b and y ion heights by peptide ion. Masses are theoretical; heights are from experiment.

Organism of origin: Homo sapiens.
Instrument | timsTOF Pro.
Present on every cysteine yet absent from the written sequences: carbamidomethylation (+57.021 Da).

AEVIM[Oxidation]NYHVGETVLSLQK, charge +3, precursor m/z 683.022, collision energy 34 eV
475.287;580 = y4|537.258;700 = b9++|687.440;626 = y6|744.396;1000 = y13++|788.488;433 = y7|
817.914;540 = y14++|874.456;727 = y15++|923.990;640 = y16++|974.552;407 = y9

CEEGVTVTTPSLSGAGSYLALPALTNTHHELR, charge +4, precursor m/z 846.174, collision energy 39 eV
288.203;396 = y2|417.246;220 = y3|419.123;418 = b3|476.145;203 = b4|504.254;705 = y8++|
554.305;507 = y4|575.213;930 = b5|644.841;418 = y11++|676.261;872 = b6|691.363;273 = y5|
701.383;1000 = y12++|736.902;630 = y13++|775.329;234 = b7|792.411;326 = y6|793.444;414 = y14++|
874.976;317 = y15++|876.377;181 = b8|906.454;317 = y7|918.492;353 = y16++|947.003;507 = y17++|
977.424;745 = b9|982.521;361 = y18++|1007.502;511 = y8|1011.032;295 = y19++|1054.548;524 = y20++|
1111.090;335 = y21++|1120.586;582 = y9|1161.509;194 = b11|1191.623;286 = y10|1203.132;586 = y23++|
1288.676;388 = y11|1401.760;44 = y12|1472.797;225 = y13

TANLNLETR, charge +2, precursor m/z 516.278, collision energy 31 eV
276.167;567 = y2|287.135;786 = b3|405.209;567 = y3|518.293;257 = y4|627.346;305 = b6|
632.336;209 = y5|745.420;124 = y6|756.389;343 = b7|859.463;1000 = y7|930.500;428 = y8